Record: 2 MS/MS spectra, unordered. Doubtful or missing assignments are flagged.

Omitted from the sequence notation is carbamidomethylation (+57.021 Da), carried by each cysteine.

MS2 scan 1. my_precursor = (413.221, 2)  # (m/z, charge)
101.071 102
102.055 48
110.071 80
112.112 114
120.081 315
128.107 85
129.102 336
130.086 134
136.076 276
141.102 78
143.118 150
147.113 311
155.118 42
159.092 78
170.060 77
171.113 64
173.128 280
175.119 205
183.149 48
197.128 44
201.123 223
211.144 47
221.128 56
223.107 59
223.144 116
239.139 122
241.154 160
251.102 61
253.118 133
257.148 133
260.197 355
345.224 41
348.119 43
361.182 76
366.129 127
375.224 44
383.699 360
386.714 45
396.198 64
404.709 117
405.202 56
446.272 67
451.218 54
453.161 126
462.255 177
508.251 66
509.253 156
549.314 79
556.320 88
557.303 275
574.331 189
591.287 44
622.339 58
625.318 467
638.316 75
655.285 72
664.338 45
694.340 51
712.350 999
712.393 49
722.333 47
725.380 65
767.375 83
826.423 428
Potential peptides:
1. LSYSDIK: 0.50
2. LSYSDLK: 0.50
Fragment ions for the leading candidate: 129.102 [y1-H2O] | 130.086 [y1-NH3] | 136.076 [immonium Y] | 147.113 [y1] | 173.128 [a2] | 201.123 [b2] | 260.197 [y2] | 348.119 [int(YSD-H2O)] | 366.129 [int(YSD)] | 375.224 [y3] | 404.709 [precursor-NH3(2+)] | 451.218 [b4] | 453.161 [int(SYSD)] | 462.255 [y4] | 625.318 [y5] | 694.340 [y6-H2O] | 712.350 [y6]

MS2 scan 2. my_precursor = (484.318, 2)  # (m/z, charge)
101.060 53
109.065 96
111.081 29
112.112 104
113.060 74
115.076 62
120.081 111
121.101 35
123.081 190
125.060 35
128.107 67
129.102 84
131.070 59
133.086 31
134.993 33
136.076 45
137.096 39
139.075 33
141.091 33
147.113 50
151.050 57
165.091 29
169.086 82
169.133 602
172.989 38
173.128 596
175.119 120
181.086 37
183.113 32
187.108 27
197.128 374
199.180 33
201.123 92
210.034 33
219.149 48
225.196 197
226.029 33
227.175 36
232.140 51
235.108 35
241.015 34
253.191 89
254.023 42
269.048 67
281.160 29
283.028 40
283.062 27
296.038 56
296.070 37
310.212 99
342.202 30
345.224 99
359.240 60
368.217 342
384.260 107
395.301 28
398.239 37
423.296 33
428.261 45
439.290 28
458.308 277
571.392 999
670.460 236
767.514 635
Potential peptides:
1. SIPVLLIGR: 0.50
2. SIPVLLLGR: 0.50
Fragment ions for the leading candidate: 169.133 [int(PV-CO)] | 173.128 [a2] | 175.119 [y1] | 183.113 [b2-H2O] | 197.128 [int(PV)] | 199.180 [int(LL-CO)] | 201.123 [b2] | 227.175 [int(LL)] | 232.140 [y2] | 310.212 [int(IPV)] | 345.224 [y3] | 384.260 [y7(2+)] | 423.296 [int(IPVL)] | 458.308 [y4] | 571.392 [y5] | 670.460 [y6] | 767.514 [y7]

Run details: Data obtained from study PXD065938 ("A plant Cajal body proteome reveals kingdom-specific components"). Species: Nicotiana benthamiana. The study isolates plant Cajal bodies from Nicotiana benthamiana leaves by fluorescence-activated nuclei and particle sorting of coilin-GFP-labelled particles and profiles them by label-free proteomics against nuclear input and negative-control samples. TurboID proximity labelling with Cajal body proteins as baits, against free TurboID, complements the isolated proteome. The deposited runs are search-engine peak list partitions, each pooling spectra from all samples of one experiment. The peptides result from digestion with trypsin. Note that fragments of known charge are reported as if singly charged.